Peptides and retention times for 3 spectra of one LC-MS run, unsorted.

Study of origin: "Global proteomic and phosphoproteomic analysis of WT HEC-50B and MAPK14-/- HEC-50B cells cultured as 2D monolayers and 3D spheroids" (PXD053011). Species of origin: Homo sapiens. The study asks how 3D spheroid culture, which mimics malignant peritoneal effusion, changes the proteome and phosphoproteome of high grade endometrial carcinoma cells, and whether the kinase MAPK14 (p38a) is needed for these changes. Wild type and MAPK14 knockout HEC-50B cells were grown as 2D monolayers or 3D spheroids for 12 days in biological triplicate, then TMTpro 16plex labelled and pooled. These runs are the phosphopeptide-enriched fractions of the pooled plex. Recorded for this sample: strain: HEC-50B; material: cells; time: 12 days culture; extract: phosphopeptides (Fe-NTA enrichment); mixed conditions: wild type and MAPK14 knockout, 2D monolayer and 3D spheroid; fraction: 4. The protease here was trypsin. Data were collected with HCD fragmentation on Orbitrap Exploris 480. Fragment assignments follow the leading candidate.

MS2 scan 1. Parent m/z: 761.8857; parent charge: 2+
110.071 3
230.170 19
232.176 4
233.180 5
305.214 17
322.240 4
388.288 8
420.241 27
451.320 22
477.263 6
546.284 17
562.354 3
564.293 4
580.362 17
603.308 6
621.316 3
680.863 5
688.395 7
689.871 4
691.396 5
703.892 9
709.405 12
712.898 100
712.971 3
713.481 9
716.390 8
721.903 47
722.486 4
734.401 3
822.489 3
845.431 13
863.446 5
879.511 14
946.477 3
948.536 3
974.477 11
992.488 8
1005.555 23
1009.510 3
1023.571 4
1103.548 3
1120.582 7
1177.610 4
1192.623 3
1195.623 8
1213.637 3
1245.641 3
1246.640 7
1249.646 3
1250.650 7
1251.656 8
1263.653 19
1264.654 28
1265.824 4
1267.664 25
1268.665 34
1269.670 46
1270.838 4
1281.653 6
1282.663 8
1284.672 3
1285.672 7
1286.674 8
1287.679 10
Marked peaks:
305.21 → tag ion
420.24 → b1
451.32 → y1
477.26 → b2
546.28 → b3-H3PO4
562.35 → y2-H2O
580.36 → y2
603.31 → b4-H3PO4
691.40 → y3-H2O
709.41 → y3
712.90 → prec-H3PO4++
716.39 → b5-H3PO4
822.49 → y4
845.43 → b6-H3PO4
879.51 → y5
948.54 → y6-H3PO4
974.48 → b7-H3PO4
1005.56 → y7-H3PO4
Peptide call: [+304.2071]-DGS[+79.9663]GLEEK[+304.2071] (0.99)
tR = 38.1 min

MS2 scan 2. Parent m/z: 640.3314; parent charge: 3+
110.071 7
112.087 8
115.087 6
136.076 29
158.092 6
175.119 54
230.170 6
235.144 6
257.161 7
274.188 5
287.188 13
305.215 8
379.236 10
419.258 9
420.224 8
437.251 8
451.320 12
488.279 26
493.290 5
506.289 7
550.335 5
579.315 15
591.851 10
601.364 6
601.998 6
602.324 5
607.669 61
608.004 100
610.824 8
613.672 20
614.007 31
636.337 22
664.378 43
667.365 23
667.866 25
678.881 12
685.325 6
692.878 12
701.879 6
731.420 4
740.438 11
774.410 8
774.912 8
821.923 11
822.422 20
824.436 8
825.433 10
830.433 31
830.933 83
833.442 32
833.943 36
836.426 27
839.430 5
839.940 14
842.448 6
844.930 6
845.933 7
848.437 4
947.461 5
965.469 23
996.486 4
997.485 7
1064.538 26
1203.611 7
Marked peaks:
112.09 → immonium R-NH3
136.08 → immonium Y
158.09 → y1-NH3
175.12 → y1
257.16 → y2-NH3
274.19 → y2
305.22 → tag ion
379.24 → b4-H3PO4++
419.26 → b1
420.22 → y3-NH3
437.25 → y3
488.28 → b2-H3PO4
493.29 → b6-H3PO4++
550.34 → y4
579.32 → b8-H3PO4++
601.36 → b3-H3PO4
607.67 → prec-H3PO4+++
608.00 → prec-H3PO4+++ isotope
610.82 → y10++
636.34 → b9-H3PO4++
664.38 → y5
667.37 → y11++
667.87 → y11++ isotope
685.33 → b9++
692.88 → b10-H3PO4++
701.88 → y12-H3PO4++
774.41 → b11-H3PO4++
774.91 → b11-H3PO4++ isotope
836.43 → y7
947.46 → y8-H2O
965.47 → y8
1064.54 → y9
1203.61 → y10-NH3
Peptide call: [+304.2071]-NS[+79.9663]LRVEGDNIYVR (0.99)
tR = 49.1 min

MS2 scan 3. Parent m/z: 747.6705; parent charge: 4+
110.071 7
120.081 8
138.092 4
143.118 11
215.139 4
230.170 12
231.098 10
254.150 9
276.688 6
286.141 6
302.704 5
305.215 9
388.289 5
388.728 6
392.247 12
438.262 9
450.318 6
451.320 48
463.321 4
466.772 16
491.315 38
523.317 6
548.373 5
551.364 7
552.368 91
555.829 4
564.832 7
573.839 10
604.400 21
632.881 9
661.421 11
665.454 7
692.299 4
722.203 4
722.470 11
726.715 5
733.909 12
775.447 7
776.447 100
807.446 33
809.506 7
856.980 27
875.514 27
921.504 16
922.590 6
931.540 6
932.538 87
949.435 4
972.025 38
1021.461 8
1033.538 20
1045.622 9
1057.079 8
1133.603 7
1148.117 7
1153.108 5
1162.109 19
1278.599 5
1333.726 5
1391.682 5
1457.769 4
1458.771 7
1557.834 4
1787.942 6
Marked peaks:
120.08 → immonium F
215.14 → internal IT
231.10 → internal TE
276.69 → y2++
286.14 → internal LGD
305.22 → tag ion
392.25 → b1
451.32 → y1
463.32 → a2
491.32 → b2
552.37 → y2
604.40 → b3
632.88 → y9++
661.42 → b4
665.45 → y3
722.47 → y4
733.91 → y11++
776.45 → b5
807.45 → y12++
809.51 → y5
856.98 → y13++
875.51 → b6
921.50 → y14++
922.59 → y6
932.54 → b7
972.03 → y15++
1033.54 → b17++
1045.62 → b8
1057.08 → y17++
1133.60 → b19++
1153.11 → b20-H2O++
1162.11 → b20++
Peptide call: [+304.2071]-SVLGDVGITEVFSDRADLSGITK[+304.2071] (0.99)
tR = 81.5 min